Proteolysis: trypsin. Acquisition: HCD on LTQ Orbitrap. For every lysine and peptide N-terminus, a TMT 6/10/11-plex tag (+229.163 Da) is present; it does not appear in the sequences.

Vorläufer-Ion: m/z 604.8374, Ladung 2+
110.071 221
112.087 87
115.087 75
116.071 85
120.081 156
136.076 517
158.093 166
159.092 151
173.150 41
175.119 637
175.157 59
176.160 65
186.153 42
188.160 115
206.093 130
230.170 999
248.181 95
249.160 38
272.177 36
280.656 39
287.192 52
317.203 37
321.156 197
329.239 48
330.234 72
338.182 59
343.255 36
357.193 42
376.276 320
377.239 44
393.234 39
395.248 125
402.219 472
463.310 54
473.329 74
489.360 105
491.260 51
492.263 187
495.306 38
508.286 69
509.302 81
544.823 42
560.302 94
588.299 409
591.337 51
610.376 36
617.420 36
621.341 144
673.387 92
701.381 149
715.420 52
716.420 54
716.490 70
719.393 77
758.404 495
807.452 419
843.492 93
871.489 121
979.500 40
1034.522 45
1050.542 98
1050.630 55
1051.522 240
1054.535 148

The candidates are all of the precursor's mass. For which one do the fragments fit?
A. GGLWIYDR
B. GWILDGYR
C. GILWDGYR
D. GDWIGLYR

Selected: D, GDWIGLYR. b and y ions matched in the spectrum: 2 for A, 4 for B, 4 for C and 10 for D.

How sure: 0.85
Alternative assignments: GDWLGLYR [0.15]
Peak labels, assuming the first:
immonium R-NH3 112.087
immonium Y 136.076
y1-NH3 158.093
immonium W 159.092
y1 175.119
whole tag 230.170
b1 287.192
y2-NH3 321.156
y2 338.182
int. WIG 357.193
b2 402.219
y4-NH3 491.260
y4 508.286
a3 560.302
b3 588.299
a4 673.387
b4 701.381
b5 758.404
y6 807.452
a6 843.492
b6 871.489